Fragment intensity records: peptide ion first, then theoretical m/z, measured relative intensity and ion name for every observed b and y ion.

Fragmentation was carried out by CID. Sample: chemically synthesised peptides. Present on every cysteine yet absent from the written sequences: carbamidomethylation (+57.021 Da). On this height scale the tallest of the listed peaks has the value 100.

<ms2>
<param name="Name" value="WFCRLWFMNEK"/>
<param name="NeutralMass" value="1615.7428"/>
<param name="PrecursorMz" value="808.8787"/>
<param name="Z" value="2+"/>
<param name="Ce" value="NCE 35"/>
<mzs>276.1554 334.1550 382.1891 390.1983 475.2287 484.2390 494.1856 521.2388 548.7629 562.2895 614.2831 642.3048 650.2867 668.3073 671.3046 715.8391 735.8259 763.3708 854.3865 949.4501 967.4706 1096.5186 1123.5717 1227.5591 1283.6024 1341.6019 1470.6445</mzs>
<intensities>8 11 5 19 14 11 5 57 11 27 5 27 43 59 11 30 30 51 22 100 11 70 8 73 22 27 41</intensities>
<ann>"y(2)" "b(2)" "b(5)++" "y(3)" "b(6)++" "y(7)++" "b(3)" "y(4)" "b(7)++" "y(8)++" "b(8)++" "y(9)++" "b(4)" "y(5)" "b(9)++" "y(10)++" "b(10)++" "b(5)" "y(6)" "b(6)" "y(7)" "b(7)" "y(8)" "b(8)" "y(9)" "b(9)" "b(10)"</ann>
</ms2>

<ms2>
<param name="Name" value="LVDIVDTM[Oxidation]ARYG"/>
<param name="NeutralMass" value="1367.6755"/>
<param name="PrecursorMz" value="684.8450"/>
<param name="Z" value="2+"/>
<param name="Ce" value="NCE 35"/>
<mzs>213.1598 239.1026 328.1867 357.6656 395.2037 441.2708 464.7133 466.2408 521.2553 540.3392 565.7974 578.7688 613.2762 628.3030 647.3290 655.3661 714.3239 756.4138 829.3509 903.4492 928.4193 974.4863 1041.5034 1130.5874 1156.5303</mzs>
<intensities>7 18 43 2 20 45 3 39 3 33 86 10 25 7 100 20 28 7 94 23 85 16 16 65 48</intensities>
<ann>"b(2)" "y(2)" "b(3)" "y(6)++" "y(3)" "b(4)" "y(8)++" "y(4)" "y(9)++" "b(5)" "b(10)++" "y(10)++" "y(5)" "y(11)++" "b(11)++" "b(6)" "y(6)" "b(7)" "y(7)" "b(8)" "y(8)" "b(9)" "y(9)" "b(10)" "y(10)"</ann>
</ms2>

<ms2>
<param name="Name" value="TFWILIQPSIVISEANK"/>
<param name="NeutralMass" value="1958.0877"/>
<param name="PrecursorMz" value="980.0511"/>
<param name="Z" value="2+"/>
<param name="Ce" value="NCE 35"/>
<mzs>435.2027 461.2354 548.2675 661.3515 760.4199 762.9534 774.4549 855.9931 873.5040 902.5134 960.5360 999.5662 1057.5887 1185.6473 1199.6823 1298.7314 1411.8348 1524.8995</mzs>
<intensities>6 1 20 31 6 1 41 8 1 26 3 1 100 57 2 26 14 3</intensities>
<ann>"b(3)" "y(4)" "y(5)" "y(6)" "y(7)" "y(14)++" "b(6)" "y(15)++" "y(8)" "b(7)" "y(9)" "b(8)" "y(10)" "y(11)" "b(10)" "y(12)" "b(12)" "y(14)"</ann>
</ms2>

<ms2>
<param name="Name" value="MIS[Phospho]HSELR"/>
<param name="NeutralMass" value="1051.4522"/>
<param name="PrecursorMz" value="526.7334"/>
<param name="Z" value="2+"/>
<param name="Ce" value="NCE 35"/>
<mzs>175.1190 245.1318 252.6425 288.2030 321.1719 383.1355 404.6711 412.1302 417.2456 461.2131 504.2776 549.1891 636.2211 641.3365 765.2637 808.3349 878.3478 921.4189</mzs>
<intensities>11 13 3 100 10 2 61 50 20 15 51 2 4 23 27 29 9 4</intensities>
<ann>"y(1)" "b(2)" "y(4)++" "y(2)" "y(5)++" "b(6)++" "y(6)++" "b(3)" "y(3)" "y(7)++" "y(4)" "b(4)" "b(5)" "y(5)" "b(6)" "y(6)" "b(7)" "y(7)"</ann>
</ms2>

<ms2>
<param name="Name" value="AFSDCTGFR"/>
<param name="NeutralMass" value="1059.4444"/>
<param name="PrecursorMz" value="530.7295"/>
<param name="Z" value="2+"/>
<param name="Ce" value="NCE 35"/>
<mzs>175.1190 219.1128 306.1448 320.6472 322.1874 379.2088 421.6767 480.2565 495.2109 581.2025 640.2872 682.2501 739.2715 755.3141 842.3461 886.3400</mzs>
<intensities>4 19 6 1 4 11 18 28 13 3 14 5 2 14 100 3</intensities>
<ann>"y(1)" "b(2)" "b(3)" "y(5)++" "y(2)" "y(3)" "y(7)++" "y(4)" "y(8)++" "b(5)" "y(5)" "b(6)" "b(7)" "y(6)" "y(7)" "b(8)"</ann>
</ms2>

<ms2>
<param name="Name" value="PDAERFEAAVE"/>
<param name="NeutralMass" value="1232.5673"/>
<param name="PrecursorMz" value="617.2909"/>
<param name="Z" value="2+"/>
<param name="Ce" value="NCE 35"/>
<mzs>213.0870 247.1288 284.1241 318.1660 389.2031 413.1667 423.1931 458.7116 494.2302 518.2457 543.7643 569.2678 716.3362 821.4152 845.3788 916.4159 987.4531 1021.4949 1086.5215</mzs>
<intensities>2 9 1 1 2 2 9 10 100 2 69 3 3 2 12 10 46 3 13</intensities>
<ann>"b(2)" "y(2)" "b(3)" "y(3)" "y(4)" "b(4)" "b(7)++" "b(8)++" "b(9)++" "y(5)" "b(10)++" "b(5)" "b(6)" "y(7)" "b(7)" "b(8)" "b(9)" "y(9)" "b(10)"</ann>
</ms2>

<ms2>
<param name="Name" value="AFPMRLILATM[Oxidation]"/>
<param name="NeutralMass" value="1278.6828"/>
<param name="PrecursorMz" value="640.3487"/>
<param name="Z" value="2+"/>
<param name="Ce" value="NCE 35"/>
<mzs>219.1128 267.1009 338.1380 417.2493 447.2061 451.2221 507.3019 531.2960 557.8257 564.3062 603.3072 604.8301 716.3912 829.4753 833.4913 942.5593 1013.5965 1061.5846 1114.6442</mzs>
<intensities>1 10 9 5 2 14 3 100 9 3 5 5 3 19 1 22 20 8 10</intensities>
<ann>"b(2)" "y(2)" "y(3)" "y(7)++" "b(4)" "y(4)" "b(9)++" "y(9)++" "b(10)++" "y(5)" "b(5)" "y(10)++" "b(6)" "b(7)" "y(7)" "b(8)" "b(9)" "y(9)" "b(10)"</ann>
</ms2>

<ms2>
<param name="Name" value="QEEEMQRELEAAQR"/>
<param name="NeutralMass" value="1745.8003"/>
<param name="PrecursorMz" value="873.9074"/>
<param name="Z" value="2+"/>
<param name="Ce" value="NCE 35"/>
<mzs>303.1775 374.2146 387.1510 445.2518 486.7647 516.1936 550.7940 574.2944 587.2639 616.3142 647.2341 651.7852 680.8355 687.3784 722.8223 745.3568 775.2927 786.8516 809.8781 816.4210 931.3938 972.5221 1060.4364 1173.5205 1231.6212 1302.5631 1373.6002 1444.6373 1572.6959</mzs>
<intensities>2 4 1 54 2 2 2 10 2 41 2 2 56 23 2 100 2 4 14 18 3 2 11 4 2 34 4 2 9</intensities>
<ann>"y(2)" "y(3)" "b(3)" "y(4)" "y(8)++" "b(4)" "y(9)++" "y(5)" "b(9)++" "y(10)++" "b(5)" "b(10)++" "y(11)++" "y(6)" "b(12)++" "y(12)++" "b(6)" "b(13)++" "y(13)++" "y(7)" "b(7)" "y(8)" "b(8)" "b(9)" "y(10)" "b(10)" "b(11)" "b(12)" "b(13)"</ann>
</ms2>

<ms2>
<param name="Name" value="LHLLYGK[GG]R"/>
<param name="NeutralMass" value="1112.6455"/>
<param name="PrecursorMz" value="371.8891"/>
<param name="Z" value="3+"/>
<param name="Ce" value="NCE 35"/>
<mzs>175.1190 209.1321 237.6428 251.1503 319.1745 320.6945 349.2052 364.2343 417.2568 432.2585 470.2742 474.2783 477.3184 500.7880 637.3416 640.3817 750.4257</mzs>
<intensities>5 7 7 23 14 4 1 8 11 20 3 26 20 100 11 4 2</intensities>
<ann>"y(1)" "y(2)++" "y(3)++" "b(2)" "y(4)++" "b(5)++" "b(6)++" "b(3)" "y(2)" "y(6)++" "b(7)++" "y(3)" "b(4)" "y(7)++" "y(4)" "b(5)" "y(5)"</ann>
</ms2>

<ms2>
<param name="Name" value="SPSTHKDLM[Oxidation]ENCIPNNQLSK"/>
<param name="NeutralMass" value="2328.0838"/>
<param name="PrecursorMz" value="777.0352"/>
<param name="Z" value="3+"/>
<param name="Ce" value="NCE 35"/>
<mzs>400.7167 457.2587 475.2875 507.2397 510.2307 571.7610 589.3304 628.7824 638.3256 703.3734 708.7977 732.3345 753.3526 765.3398 800.4261 866.4366 870.8876 910.4375 913.5101 927.9091 978.9669 991.9384 1013.4720 1029.4907 1048.4805 1073.0068 1073.5408 1091.9965 1142.5146 1187.5837 1256.5576 1316.6263</mzs>
<intensities>5 1 2 2 1 3 3 4 2 4 11 1 2 51 100 2 2 4 12 1 6 3 3 4 7 2 10 3 2 2 1 1</intensities>
<ann>"y(7)++" "y(8)++" "y(4)" "b(9)++" "b(5)" "b(10)++" "y(5)" "b(11)++" "b(6)" "y(6)" "b(12)++" "y(12)++" "b(7)" "b(13)++" "y(7)" "b(8)" "b(15)++" "y(15)++" "y(8)" "b(16)++" "y(16)++" "b(17)++" "b(9)" "y(17)++" "b(18)++" "y(18)++" "y(9)" "b(19)++" "b(10)" "y(10)" "b(11)" "y(11)"</ann>
</ms2>

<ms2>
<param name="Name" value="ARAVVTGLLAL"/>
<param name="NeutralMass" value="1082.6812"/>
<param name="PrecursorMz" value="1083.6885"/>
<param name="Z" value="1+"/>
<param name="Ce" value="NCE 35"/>
<mzs>398.2510 497.3195 587.3763 598.3671 655.3886 768.4727 785.5131 881.5567 952.5938 1012.6514</mzs>
<intensities>6 10 3 10 10 29 3 58 100 10</intensities>
<ann>"b(4)" "b(5)" "y(6)" "b(6)" "b(7)" "b(8)" "y(8)" "b(9)" "b(10)" "y(10)"</ann>
</ms2>

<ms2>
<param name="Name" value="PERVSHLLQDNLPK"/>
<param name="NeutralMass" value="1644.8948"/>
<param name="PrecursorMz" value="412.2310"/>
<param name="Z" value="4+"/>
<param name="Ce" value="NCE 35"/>
<mzs>147.1128 227.1026 236.1499 244.1656 273.8206 293.6634 311.5153 353.6852 354.2014 357.2496 383.2037 388.8839 392.5438 430.5581 466.7693 468.2528 470.7767 471.2926 473.9404 482.2722 500.6037 516.9546 530.7985 539.3062 569.3042 586.3195 588.3120 645.3335 701.8755 706.3631 714.3781 819.4471</mzs>
<intensities>6 8 2 54 7 1 45 71 99 48 3 1 92 44 81 11 2 29 2 3 2 13 22 2 9 52 29 100 16 19 61 2</intensities>
<ann>"y(1)" "b(2)" "y(4)++" "y(2)" "b(7)+++" "y(5)++" "b(8)+++" "b(6)++" "b(9)+++" "y(3)" "b(3)" "y(10)+++" "b(10)+++" "b(11)+++" "b(8)++" "b(12)+++" "y(8)++" "y(4)" "y(12)+++" "b(4)" "b(13)+++" "y(13)+++" "b(9)++" "y(9)++" "b(5)" "y(5)" "b(10)++" "b(11)++" "b(12)++" "b(6)" "y(6)" "b(7)"</ann>
</ms2>

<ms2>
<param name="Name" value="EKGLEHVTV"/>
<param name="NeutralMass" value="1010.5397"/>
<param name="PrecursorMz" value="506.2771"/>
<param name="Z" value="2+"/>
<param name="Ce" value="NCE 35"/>
<mzs>219.1339 397.2138 428.2504 441.7558 447.7376 455.2613 584.3038 694.3519 754.4094 793.4203</mzs>
<intensities>62 23 8 46 100 23 15 15 54 54</intensities>
<ann>"y(2)" "b(7)++" "b(4)" "y(8)++" "b(8)++" "y(4)" "y(5)" "b(6)" "y(7)" "b(7)"</ann>
</ms2>

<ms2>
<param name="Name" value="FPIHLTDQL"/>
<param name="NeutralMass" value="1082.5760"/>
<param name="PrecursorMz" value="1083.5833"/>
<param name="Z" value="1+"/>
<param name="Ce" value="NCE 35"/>
<mzs>476.2351 495.2714 589.3192 608.3555 709.4032 726.3781 824.4301 839.4622 936.5149 952.4887</mzs>
<intensities>3 20 3 55 22 100 96 15 10 97</intensities>
<ann>"y(4)" "b(4)" "y(5)" "b(5)" "b(6)" "y(6)" "b(7)" "y(7)" "y(8)" "b(8)"</ann>
</ms2>